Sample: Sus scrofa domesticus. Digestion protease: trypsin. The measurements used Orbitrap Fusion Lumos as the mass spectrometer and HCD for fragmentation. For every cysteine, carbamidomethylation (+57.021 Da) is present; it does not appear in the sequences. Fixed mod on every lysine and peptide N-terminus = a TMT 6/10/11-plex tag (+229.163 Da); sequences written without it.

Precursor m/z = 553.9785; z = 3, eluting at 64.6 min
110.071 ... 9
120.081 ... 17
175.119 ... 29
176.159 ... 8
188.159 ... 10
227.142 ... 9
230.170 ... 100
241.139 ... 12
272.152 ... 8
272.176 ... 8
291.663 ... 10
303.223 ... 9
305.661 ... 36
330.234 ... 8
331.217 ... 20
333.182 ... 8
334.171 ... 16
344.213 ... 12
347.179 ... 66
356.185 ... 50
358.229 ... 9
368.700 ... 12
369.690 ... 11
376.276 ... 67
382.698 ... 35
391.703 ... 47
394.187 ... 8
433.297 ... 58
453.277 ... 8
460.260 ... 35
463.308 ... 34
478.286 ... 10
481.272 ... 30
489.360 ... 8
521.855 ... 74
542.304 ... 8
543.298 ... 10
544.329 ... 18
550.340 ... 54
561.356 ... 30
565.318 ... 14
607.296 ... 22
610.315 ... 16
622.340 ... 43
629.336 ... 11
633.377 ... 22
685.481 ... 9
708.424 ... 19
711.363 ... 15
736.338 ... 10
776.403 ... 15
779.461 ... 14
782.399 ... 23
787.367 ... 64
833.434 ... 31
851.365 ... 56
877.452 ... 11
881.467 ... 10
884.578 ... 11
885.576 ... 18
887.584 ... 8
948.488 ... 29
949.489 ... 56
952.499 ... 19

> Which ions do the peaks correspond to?
* 376.28 = y1
* 433.30 = y2
* 561.36 = y3
* 708.42 = y4
* 779.46 = y5
* 344.21 = b1
* 481.27 = b2
* 241.14 = b2^2
* 610.32 = b3
* 305.66 = b3^2
* 711.36 = b4
* 356.19 = b4^2
* 782.40 = b5
* 391.70 = b5^2
* 881.47 = b6
* 952.50 = b7
* 544.33 = y3-NH3
* 347.18 = b4-H2O^2
* 382.70 = b5-H2O^2
* 453.28 = a2
* 110.07 = imm H
* 120.08 = imm F
* 230.17 = whole tag

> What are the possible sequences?
NHETAVAFQGK (prob. 99%)

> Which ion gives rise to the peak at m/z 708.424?
The m/z 708.424 peak is y4, meaning the last 4 residues (FQGK), charge 1+.

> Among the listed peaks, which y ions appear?
y1, y2, y3, y4 and y5.

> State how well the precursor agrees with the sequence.
m/z (calc) = 553.9788; error = -0.6 ppm.

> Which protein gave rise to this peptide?
Plexin B2 (PLXNB2, A0A8W4FCM1), residues 682 to 692 (other genes whose proteins hold it: 1).